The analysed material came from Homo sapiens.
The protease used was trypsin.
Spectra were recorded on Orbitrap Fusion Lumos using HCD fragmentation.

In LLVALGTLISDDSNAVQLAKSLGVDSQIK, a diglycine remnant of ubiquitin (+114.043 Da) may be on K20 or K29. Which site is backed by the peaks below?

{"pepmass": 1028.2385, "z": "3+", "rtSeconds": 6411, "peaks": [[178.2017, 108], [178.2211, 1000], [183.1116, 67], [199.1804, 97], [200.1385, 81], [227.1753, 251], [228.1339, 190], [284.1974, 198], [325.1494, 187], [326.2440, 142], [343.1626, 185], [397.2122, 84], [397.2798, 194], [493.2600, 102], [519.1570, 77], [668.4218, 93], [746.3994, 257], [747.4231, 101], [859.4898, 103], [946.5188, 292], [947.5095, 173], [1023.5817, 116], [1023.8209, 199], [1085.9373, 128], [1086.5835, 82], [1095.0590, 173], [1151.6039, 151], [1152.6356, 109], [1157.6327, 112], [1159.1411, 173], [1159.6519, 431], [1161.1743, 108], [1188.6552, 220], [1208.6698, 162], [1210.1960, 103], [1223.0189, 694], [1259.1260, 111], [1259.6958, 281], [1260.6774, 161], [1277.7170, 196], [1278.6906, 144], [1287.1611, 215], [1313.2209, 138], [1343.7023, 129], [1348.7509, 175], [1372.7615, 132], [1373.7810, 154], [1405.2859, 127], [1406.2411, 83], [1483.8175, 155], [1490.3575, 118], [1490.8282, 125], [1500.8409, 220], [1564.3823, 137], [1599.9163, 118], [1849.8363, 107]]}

K20 carries the modification: LLVALGTLISDDSNAVQLAK[GG]SLGVDSQIK. Modification at K20 explains y7 at 746.3994, y8 at 859.4898 and y9 at 946.5188; modification at K29 does not.

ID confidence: 0.99
Peaks accounted for: y7 = 746.3994; y8 +L = 859.4898; y9 +S = 946.5188; y10 +K[GG] = 1188.6552; y11 +A = 1259.6958; y12 +L = 1372.7615; y13 +Q = 1500.8409; y14 +V = 1599.9163; y20++ = 1095.0590; y21++ +I = 1151.6039; y24++ +GTL = 1287.1611; y25++ +L = 1343.7023; b2 +LL = 227.1753; b3 +V = 326.2440; b4 +A = 397.2798; b7 +LGT = 668.4218; b15 = 1483.8175; a2 = 199.1804; int. LVA = 284.1974